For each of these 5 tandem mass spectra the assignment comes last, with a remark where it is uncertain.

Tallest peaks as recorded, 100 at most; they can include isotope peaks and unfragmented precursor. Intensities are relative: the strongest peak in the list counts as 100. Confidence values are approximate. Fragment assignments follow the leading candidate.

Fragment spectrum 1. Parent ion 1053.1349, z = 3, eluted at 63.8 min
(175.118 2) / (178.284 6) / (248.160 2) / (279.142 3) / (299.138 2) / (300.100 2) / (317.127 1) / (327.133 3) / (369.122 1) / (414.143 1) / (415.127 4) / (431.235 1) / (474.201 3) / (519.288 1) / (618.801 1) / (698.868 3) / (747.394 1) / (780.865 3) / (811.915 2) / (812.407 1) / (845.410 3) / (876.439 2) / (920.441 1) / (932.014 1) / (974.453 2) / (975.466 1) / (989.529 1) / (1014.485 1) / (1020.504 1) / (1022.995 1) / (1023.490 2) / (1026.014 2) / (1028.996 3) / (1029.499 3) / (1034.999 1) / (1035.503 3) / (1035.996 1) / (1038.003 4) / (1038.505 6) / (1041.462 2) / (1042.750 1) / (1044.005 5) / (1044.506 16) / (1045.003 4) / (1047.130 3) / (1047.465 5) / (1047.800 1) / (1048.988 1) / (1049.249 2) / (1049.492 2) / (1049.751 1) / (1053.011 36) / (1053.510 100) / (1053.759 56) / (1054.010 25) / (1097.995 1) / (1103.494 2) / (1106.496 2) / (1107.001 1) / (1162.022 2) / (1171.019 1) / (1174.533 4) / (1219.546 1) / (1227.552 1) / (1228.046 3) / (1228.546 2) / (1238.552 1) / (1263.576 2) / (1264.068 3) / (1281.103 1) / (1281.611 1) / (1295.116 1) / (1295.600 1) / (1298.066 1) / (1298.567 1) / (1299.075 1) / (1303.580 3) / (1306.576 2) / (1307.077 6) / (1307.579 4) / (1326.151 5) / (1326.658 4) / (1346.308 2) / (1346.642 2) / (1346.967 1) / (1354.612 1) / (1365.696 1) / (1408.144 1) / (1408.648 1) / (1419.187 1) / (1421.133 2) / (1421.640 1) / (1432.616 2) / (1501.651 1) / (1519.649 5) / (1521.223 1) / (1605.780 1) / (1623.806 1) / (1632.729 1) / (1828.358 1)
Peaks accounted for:
m/z 248.160: y2
m/z 519.288: y4
m/z 747.394: y6
m/z 876.439: y7
m/z 989.529: y8
m/z 1365.696: y11
m/z 811.915: y13²⁺
m/z 1048.988: y17²⁺
m/z 1106.496: y18²⁺
m/z 1171.019: y19²⁺
m/z 1228.046: y20²⁺
m/z 1263.576: y21²⁺
m/z 1307.077: y22²⁺
m/z 1421.133: y24²⁺
m/z 317.127: b3
m/z 1605.780: y13-NH3
m/z 1097.995: y18-NH3²⁺
m/z 1162.022: y19-H2O²⁺
m/z 1219.546: y20-NH3²⁺
m/z 1298.066: y22-H2O²⁺
m/z 1354.612: y23-H2O²⁺
m/z 300.100: b3-NH3
m/z 414.143: b4-H2O
m/z 415.127: b4-NH3
m/z 1047.130: parent-H2O³⁺
m/z 1047.465: parent-H2O³⁺ iso1
m/z 1047.800: parent-H2O³⁺ iso2
m/z 1049.492: y17²⁺ iso1
m/z 1107.001: y18²⁺ iso1
m/z 1228.546: y20²⁺ iso1
m/z 1264.068: y21²⁺ iso1
m/z 1298.567: y22-H2O²⁺ iso1
m/z 1299.075: y22-H2O²⁺ iso2
m/z 1307.579: y22²⁺ iso1
m/z 1421.640: y24²⁺ iso1
Putative peptide: QGMDLSANQ[+0.9840]DEETDQETFQLEIDRDTK [70%] / QGMDLSAN[+0.9840]QDEETDQETFQLEIDRDTK [10%] / QGMDLSANQDEETDQETFQLEIDRDTK at M+1 [10%] / QGMDLSANQDEETDQ[+0.9840]ETFQLEIDRDTK [5%]

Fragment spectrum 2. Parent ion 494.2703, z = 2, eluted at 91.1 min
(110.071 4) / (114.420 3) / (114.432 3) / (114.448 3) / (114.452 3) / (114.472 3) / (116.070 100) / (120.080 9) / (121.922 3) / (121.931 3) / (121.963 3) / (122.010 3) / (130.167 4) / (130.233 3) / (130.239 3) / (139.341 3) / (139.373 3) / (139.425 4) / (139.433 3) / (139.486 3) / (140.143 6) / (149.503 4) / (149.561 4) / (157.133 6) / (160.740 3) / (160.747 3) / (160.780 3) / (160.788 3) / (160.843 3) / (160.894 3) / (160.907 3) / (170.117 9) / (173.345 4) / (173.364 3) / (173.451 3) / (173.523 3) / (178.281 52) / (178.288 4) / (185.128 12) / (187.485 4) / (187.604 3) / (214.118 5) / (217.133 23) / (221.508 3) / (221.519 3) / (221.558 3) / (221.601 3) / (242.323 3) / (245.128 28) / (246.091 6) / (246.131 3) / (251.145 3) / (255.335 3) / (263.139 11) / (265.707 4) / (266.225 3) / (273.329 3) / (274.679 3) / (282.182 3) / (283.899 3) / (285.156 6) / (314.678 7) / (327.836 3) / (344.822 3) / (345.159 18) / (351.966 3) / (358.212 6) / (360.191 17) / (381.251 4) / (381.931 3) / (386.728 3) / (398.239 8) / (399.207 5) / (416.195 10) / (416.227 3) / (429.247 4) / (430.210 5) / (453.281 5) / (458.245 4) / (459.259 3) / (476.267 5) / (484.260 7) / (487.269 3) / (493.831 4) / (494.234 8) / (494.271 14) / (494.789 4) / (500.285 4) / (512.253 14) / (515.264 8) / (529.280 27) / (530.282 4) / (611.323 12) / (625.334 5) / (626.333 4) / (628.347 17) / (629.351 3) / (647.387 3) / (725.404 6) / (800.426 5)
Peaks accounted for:
m/z 116.070: y1
m/z 263.139: y2
m/z 360.191: y3
m/z 459.259: y4
m/z 185.128: b2
m/z 398.239: b4
m/z 529.280: b5
m/z 628.347: b6
m/z 725.404: b7
m/z 245.128: y2-H2O
m/z 512.253: b5-NH3
m/z 611.323: b6-NH3
m/z 157.133: a2
m/z 494.271: parent²⁺
m/z 285.156: int AVN
m/z 345.159: int VNM
m/z 416.195: int AVNM
m/z 120.080: imm F
m/z 246.131: y2-H2O iso1
m/z 530.282: b5 iso1
m/z 629.351: b6 iso1
Putative peptide: LAVNMVPFP [99%]

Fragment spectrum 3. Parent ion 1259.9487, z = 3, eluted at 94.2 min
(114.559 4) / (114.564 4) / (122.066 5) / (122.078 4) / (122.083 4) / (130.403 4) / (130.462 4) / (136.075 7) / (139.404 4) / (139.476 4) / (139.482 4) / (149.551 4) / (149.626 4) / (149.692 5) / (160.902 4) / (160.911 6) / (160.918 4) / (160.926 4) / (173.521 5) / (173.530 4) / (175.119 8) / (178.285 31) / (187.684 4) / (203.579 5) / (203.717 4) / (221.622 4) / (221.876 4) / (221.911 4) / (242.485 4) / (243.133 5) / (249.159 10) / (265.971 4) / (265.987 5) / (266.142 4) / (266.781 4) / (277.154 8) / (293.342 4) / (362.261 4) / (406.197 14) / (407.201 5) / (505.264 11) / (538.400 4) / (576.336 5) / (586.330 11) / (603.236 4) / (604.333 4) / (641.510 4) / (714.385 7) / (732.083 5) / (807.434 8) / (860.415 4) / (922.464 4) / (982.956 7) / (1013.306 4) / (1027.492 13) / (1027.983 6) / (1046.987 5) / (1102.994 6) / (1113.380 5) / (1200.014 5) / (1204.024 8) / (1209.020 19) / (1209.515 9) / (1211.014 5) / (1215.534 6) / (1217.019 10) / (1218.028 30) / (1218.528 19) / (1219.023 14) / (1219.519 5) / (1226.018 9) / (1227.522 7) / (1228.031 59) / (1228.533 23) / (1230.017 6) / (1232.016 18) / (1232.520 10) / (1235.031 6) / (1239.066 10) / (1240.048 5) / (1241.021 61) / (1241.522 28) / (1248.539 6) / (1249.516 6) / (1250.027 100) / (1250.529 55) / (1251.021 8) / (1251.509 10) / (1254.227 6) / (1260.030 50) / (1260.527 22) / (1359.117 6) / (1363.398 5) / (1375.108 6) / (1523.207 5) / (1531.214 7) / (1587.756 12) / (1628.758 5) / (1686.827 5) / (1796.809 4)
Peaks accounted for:
m/z 175.119: y1
m/z 807.434: y6
m/z 922.464: y7
m/z 1239.066: y21²⁺
m/z 1531.214: y26²⁺
m/z 1587.756: y27²⁺
m/z 1686.827: y29²⁺
m/z 277.154: b2
m/z 406.197: b3
m/z 505.264: b4
m/z 604.333: b5
m/z 1628.758: y28-NH3²⁺
m/z 586.330: b5-H2O
m/z 249.159: a2
m/z 576.336: a5
m/z 136.075: imm Y
m/z 407.201: b3 iso1
Putative peptide: YLEVVLNTLQQASQAQ[+0.9840]VDKSDYDM[+15.9949]VDYLNELR [30%] / YLEVVLNTLQQASQ[+0.9840]AQVDKSDYDM[+15.9949]VDYLNELR [25%] / YLEVVLN[+0.9840]TLQQASQAQVDKSDYDM[+15.9949]VDYLNELR [10%] / something unlisted [35%]
Localization is not certain.

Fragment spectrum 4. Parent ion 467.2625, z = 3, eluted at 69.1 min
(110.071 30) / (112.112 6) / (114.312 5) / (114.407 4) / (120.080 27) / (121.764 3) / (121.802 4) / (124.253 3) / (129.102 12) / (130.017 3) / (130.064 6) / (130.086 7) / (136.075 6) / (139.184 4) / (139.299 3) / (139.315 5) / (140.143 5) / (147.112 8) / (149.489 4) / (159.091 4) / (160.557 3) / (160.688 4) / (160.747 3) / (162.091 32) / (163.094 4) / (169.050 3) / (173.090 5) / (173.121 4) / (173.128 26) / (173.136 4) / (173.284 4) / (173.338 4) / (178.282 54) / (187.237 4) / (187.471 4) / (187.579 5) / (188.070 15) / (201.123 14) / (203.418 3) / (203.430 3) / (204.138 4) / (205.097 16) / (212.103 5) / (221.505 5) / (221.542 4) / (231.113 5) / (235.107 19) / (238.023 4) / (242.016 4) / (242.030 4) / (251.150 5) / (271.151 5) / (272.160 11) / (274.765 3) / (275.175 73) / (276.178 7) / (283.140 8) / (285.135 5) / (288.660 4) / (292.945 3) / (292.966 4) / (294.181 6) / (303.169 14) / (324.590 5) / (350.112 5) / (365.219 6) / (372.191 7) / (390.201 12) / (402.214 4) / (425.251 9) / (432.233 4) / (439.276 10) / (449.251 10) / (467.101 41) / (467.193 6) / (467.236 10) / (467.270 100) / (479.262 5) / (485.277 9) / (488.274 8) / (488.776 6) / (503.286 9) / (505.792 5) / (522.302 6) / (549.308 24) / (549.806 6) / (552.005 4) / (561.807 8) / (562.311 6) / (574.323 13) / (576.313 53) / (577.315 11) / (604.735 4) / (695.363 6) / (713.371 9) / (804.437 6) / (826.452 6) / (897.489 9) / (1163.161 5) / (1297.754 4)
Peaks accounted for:
m/z 147.112: y1
m/z 294.181: y2
m/z 365.219: y3
m/z 479.262: y4
m/z 576.313: y5
m/z 288.660: y5²⁺
m/z 713.371: y6
m/z 826.452: y7
m/z 897.489: y8
m/z 449.251: y8²⁺
m/z 505.792: y9²⁺
m/z 549.308: y10²⁺
m/z 303.169: b2
m/z 390.201: b3
m/z 503.286: b4
m/z 574.323: b5
m/z 129.102: y1-H2O
m/z 130.086: y1-NH3
m/z 372.191: b3-H2O
m/z 485.277: b4-H2O
m/z 112.112: a1
m/z 275.175: a2
m/z 173.128: int SL-CO
m/z 201.123: int SL
m/z 212.103: int PN
m/z 251.150: int LH
m/z 272.160: int SLA
m/z 283.140: int PNA
m/z 110.071: imm H
m/z 120.080: imm F
m/z 136.075: imm Y
m/z 276.178: a2 iso1
m/z 549.806: y10²⁺ iso1
m/z 577.315: y5 iso1
Putative peptide: [+26.0157]-LYSLALHPNAFK [85%] / something unlisted [15%]

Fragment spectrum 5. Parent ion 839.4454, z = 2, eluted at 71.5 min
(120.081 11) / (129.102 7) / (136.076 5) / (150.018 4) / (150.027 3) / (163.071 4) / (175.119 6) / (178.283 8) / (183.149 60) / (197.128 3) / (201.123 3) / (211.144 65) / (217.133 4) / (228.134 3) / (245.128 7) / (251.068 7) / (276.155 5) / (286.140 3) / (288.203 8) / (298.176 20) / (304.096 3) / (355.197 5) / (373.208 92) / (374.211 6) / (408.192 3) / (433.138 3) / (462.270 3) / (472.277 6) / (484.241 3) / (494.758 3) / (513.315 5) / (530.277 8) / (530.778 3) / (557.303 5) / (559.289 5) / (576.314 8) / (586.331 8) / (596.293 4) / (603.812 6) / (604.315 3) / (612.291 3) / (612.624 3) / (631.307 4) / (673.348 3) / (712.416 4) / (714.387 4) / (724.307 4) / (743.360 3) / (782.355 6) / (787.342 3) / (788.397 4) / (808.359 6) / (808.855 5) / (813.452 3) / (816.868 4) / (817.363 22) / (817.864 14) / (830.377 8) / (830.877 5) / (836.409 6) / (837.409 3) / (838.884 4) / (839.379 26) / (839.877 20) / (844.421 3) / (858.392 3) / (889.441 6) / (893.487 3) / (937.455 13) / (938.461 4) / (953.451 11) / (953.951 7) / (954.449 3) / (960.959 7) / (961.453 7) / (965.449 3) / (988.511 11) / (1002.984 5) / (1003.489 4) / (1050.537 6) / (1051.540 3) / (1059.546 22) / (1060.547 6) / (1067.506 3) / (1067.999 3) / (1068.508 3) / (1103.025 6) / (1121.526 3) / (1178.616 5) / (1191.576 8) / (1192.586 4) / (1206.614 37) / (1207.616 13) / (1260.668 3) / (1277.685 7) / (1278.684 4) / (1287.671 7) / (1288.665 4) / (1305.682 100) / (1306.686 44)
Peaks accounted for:
m/z 163.071: y2
m/z 276.155: y3
m/z 373.208: y4
m/z 472.277: y5
m/z 462.270: b4
m/z 576.314: b5
m/z 788.397: b7
m/z 889.441: b8
m/z 988.511: b9
m/z 494.758: b9²⁺
m/z 1059.546: b10
m/z 530.277: b10²⁺
m/z 1206.614: b11
m/z 603.812: b11²⁺
m/z 1305.682: b12
m/z 355.197: y4-H2O
m/z 559.289: b5-NH3
m/z 1287.671: b12-H2O
m/z 1178.616: a11
m/z 1277.685: a12
m/z 183.149: int PI-CO
m/z 197.128: int VP
m/z 201.123: int TV
m/z 211.144: int PI
m/z 298.176: int PIS
m/z 484.241: int PDTVA
m/z 631.307: int PDTVAF
m/z 120.081: imm F
m/z 136.076: imm Y
m/z 374.211: y4 iso1
m/z 530.778: b10²⁺ iso1
m/z 604.315: b11²⁺ iso1
m/z 1060.547: b10 iso1
m/z 1207.616: b11 iso1
m/z 1278.684: a12 iso1
m/z 1288.665: b12-H2O iso1
m/z 1306.686: b12 iso1
Putative peptide: KIGYNPDTVAFVPISG [99%]

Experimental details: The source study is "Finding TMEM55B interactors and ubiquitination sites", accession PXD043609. Biological source: Homo sapiens. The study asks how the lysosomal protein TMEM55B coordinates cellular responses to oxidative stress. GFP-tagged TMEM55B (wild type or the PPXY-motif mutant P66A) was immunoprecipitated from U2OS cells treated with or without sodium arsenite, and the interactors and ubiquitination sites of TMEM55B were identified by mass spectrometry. Conditions of this sample: strain: U2OS; material: cells; genotype: overexpression of TMEM55B-GFP; extract: GFP immunoprecipitation, gel bands. Protein cleavage by trypsin. Note that the data were acquired on Orbitrap Fusion Lumos with HCD fragmentation.